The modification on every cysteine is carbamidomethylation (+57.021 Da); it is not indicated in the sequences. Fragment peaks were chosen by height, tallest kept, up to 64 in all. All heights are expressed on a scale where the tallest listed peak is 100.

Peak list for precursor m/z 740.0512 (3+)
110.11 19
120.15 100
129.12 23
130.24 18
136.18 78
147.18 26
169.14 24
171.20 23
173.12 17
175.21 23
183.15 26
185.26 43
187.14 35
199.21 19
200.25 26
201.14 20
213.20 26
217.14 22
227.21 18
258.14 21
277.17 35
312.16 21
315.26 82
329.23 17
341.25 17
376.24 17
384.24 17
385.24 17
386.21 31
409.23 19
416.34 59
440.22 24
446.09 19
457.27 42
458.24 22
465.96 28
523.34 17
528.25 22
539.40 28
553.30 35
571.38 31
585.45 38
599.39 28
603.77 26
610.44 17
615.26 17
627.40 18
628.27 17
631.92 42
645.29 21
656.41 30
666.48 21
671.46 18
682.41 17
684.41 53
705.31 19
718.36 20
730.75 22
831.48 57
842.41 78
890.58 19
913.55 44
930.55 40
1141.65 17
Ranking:
  [Delta:H(2)C(2)]-VSTGSLIM[Oxidation]VFEVAGEAGAAAPAK: 0.35
Neutral mass: 2217.132 Da
Explained peaks:
110.11 19 none
120.15 100 imm F
129.12 23 y1-H2O
130.24 18 none
136.18 78 none
147.18 26 y1
169.14 24 none
171.20 23 none
173.12 17 none
175.21 23 none
183.15 26 none
185.26 43 a2
187.14 35 none
199.21 19 none
200.25 26 y2-H2O
201.14 20 none
213.20 26 b2
217.14 22 none
227.21 18 none
258.14 21 none
277.17 35 none
312.16 21 none
315.26 82 y3
329.23 17 none
341.25 17 none
376.24 17 none
384.24 17 none
385.24 17 none
386.21 31 y4
409.23 19 none
416.34 59 none
440.22 24 b5-H2O or y5-NH3
446.09 19 none
457.27 42 y5 or y11++
458.24 22 none
465.96 28 none
523.34 17 none
528.25 22 y6
539.40 28 none
553.30 35 b6-H2O
571.38 31 b6 or y13++
585.45 38 y7
599.39 28 none
603.77 26 b11++
610.44 17 none
615.26 17 none
627.40 18 none
628.27 17 none
631.92 42 none
645.29 21 none
656.41 30 y8
666.48 21 b7-H2O
671.46 18 none
682.41 17 none
684.41 53 b7
705.31 19 none
718.36 20 none
730.75 22 none
831.48 57 b8
842.41 78 y10
890.58 19 none
913.55 44 y11
930.55 40 b9
1141.65 17 y13

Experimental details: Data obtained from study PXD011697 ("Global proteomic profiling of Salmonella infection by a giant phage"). Recorded for this sample: organism: Salmonella enterica serovar Typhimurium; material: cells; medium: M9CA medium with glucose. The digesting enzyme was trypsin. Acquisition instrument: Orbitrap Fusion Lumos. Fragments were measured at unit resolution, so match them within 0.5 m/z.